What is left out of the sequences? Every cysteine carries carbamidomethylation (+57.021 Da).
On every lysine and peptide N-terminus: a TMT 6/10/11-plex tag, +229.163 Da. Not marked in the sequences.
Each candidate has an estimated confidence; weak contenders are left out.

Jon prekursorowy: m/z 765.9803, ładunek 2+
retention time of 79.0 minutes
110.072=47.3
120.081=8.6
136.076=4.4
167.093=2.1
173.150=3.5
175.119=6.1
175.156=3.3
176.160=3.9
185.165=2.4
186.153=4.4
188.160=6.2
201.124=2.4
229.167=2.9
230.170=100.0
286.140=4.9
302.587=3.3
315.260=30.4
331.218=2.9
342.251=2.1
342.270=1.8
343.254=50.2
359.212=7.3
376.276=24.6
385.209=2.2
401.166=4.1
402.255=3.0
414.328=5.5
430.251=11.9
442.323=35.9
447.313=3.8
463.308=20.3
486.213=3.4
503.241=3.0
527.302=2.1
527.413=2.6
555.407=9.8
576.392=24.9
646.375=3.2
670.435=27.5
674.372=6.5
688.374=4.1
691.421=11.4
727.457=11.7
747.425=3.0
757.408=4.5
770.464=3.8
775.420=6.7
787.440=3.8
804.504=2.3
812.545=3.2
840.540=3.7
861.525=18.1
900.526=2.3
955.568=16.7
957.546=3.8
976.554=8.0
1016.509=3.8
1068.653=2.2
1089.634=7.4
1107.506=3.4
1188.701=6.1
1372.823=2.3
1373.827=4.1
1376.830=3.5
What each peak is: 376.28 [y1]; 463.31 [y2]; 576.39 [y3]; 691.42 [y4]; 804.50 [y5]; 861.53 [y6]; 976.55 [y7]; 1089.63 [y8]; 1188.70 [y9]; 343.25 [b1]; 442.32 [b2]; 555.41 [b3]; 670.44 [b4]; 727.46 [b5]; 840.54 [b6]; 955.57 [b7]; 1068.65 [b8]; 315.26 [a1]; 414.33 [a2]; 527.41 [a3]; 812.55 [a6]; 201.12 [internal IS]; 286.14 [internal IDG]; 385.21 [internal VIDG]; 401.17 [internal DGID]; 230.17 [tag ion]
What it could be: {"IVIDGIDISK": "confident"}
Elemental formula: C64[13C]8H125N13[15N]2O20
Calculated monoisotopic mass: 1529.9434 Da
Error: +1.7 ppm
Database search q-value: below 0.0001
Measured neutral mass: 1529.946 Da

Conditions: The biological source of the sample is Mus musculus. Gastrocnemius or tibialis anterior lysed in SDC, trypsin digested, TMT 10-plex labeled, high-pH fractionated into 12 fractions; nanoLC (EASY-nLC 1000, C18, 90 min gradient) on Q Exactive HF, HCD. Experimental condition: material: skeletal muscle. Enzyme used for proteolysis: trypsin. Mass spectrometer: Q Exactive HF.